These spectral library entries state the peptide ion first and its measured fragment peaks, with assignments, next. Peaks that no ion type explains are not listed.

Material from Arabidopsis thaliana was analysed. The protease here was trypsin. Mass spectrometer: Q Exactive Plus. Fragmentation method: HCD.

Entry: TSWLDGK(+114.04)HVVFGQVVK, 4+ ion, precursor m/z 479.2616
101.071 6 imm. Q
110.072 29 imm. H
120.081 100 imm. F
129.102 32 y1-H2O
130.086 13 y1-NH3
147.113 27 y1
159.091 35 imm. W
161.092 21 a2
173.128 16 y3++
189.086 16 b2
246.181 10 y2
530.327 8 y5
677.401 14 y6
713.892 12 y12++
770.439 10 y13++
776.458 7 y7
Match confidence: confident